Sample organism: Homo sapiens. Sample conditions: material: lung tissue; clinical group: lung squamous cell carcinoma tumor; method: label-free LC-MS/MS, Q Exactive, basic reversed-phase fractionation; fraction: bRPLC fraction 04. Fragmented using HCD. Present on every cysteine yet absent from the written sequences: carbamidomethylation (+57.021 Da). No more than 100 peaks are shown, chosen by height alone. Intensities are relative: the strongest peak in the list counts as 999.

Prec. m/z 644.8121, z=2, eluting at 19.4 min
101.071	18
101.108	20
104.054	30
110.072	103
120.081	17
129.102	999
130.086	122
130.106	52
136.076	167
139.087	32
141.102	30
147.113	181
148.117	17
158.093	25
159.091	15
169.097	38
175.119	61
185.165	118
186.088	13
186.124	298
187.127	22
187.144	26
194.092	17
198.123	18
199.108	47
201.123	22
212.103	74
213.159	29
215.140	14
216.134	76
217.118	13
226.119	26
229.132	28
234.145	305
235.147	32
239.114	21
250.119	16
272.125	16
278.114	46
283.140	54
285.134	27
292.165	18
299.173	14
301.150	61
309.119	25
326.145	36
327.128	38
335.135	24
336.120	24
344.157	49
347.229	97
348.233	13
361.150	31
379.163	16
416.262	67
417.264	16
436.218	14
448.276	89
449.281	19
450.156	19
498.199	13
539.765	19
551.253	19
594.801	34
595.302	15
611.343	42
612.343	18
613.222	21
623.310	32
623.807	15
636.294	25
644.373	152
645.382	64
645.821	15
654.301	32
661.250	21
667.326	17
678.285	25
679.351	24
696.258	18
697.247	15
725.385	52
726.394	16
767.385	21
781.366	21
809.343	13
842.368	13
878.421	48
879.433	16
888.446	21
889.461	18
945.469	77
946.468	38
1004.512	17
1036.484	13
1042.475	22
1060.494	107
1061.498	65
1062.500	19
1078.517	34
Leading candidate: (+43.01)-GKDGYNYTLSK
P(correct): 99%
Modifications: carbamylation on the N-terminus | Elemental formula: C56H85N15O20 | Precursor error: +0.1 ppm | Explained intensity: 61% | Cleavages seen: 10 of 10 | Protein's organism: Homo sapiens | Observed mass: 1287.610 Da | Residues the ladder does not order: none
Marked peaks: 101.108 = imm K, 129.102 = y1-H2O+, 130.086 = y1-NH3+, 130.106 = y1-H2O+ isotope, 136.076 = imm Y, 147.113 = y1+, 148.117 = y1+ isotope, 212.103 = b2-NH3+, 216.134 = y2-H2O+, 217.118 = y2-NH3+, 229.132 = b2+, 234.145 = y2+, 235.147 = y2+ isotope, 301.150 = internal KDG, 326.145 = b3-H2O+, 327.128 = b3-NH3+, 335.135 = internal GYN, 336.120 = internal DGY, 344.157 = b3+, 347.229 = y3+, 348.233 = y3+ isotope, 361.150 = internal NYT-H2O, 379.163 = internal NYT, 436.218 = y7-NH3++, 448.276 = y4+, 449.281 = y4+ isotope, 498.199 = internal GYNY, 594.801 = y10++, 595.302 = y10++ isotope, 611.343 = y5+, 612.343 = y5+ isotope, 636.294 = p-NH3++, 678.285 = b6+, 725.385 = y6+, 726.394 = y6+ isotope, 888.446 = y7+, 945.469 = y8+, 946.468 = y8+ isotope, 1042.475 = y9-H2O+, 1060.494 = y9+, 1061.498 = y9+ isotope, 1062.500 = y9+ 2nd isotope